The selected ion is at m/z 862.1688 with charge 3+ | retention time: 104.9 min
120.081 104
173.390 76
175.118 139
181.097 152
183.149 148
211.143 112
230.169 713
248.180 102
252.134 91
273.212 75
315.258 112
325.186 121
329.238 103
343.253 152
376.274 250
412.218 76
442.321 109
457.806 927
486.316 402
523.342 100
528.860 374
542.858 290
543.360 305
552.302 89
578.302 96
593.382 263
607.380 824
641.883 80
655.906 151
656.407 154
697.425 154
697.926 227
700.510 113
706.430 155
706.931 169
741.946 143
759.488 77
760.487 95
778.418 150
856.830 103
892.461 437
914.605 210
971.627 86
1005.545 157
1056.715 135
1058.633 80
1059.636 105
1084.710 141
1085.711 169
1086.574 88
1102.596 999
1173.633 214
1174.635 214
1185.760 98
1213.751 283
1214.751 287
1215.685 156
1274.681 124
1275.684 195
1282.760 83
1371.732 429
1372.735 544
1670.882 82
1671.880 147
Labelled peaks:
y1	175.118
y4	578.302
y6	778.418
y7	892.461
y8	1005.545
y9	1102.596
y10	1173.633
y11	1274.681
y12	1371.732
y15	1670.882
b1	343.253
b2	700.510
b4	914.605
b4++	457.806
b5	971.627
b5++	486.316
b6	1084.710
b6++	542.858
b7	1213.751
b7++	607.380
b8++	655.906
b9++	706.430
b10++	741.946
b9-H2O++	697.425
a1	315.258
a6	1056.715
a7	1185.760
int. PL-CO	183.149
int. PL	211.143
int. PLN	325.186
int. PLNS	412.218
Imm-F	120.081
intact tag	230.169
b6++ 13C	543.360
b8++ 13C	656.407
b9-H2O++ 13C	697.926
b9++ 13C	706.931
b6 13C	1085.711
y10 13C	1174.635
b7 13C	1214.751
y12 13C	1372.735
y15 13C	1671.880
Possible peptides:
1. [TMT6plex]-IK[TMT6plex]VDGLEPTAPLNSLQQFR (high)
Molecular formula: C111[13C]8H196N28[15N]2O33
Monoisotopic mass: 2583.4790 Da
Matched intensity: 79%
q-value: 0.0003
Protein: Cheerio, isoform O (cher, A0A0B4KHN1)
Residues whose order the peaks leave open: V3-D4, S14-L15, Q16-F18

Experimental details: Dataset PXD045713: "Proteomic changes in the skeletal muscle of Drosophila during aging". Biological source: Drosophila melanogaster. Sample details: run type: fraction series; strain: w1118; material: thorax (skeletal muscle), male; mixed conditions: age 1 week and 8 weeks; fraction: 4. Protein cleavage by trypsin. The instrument in this experiment was Orbitrap Fusion; ions were fragmented by HCD.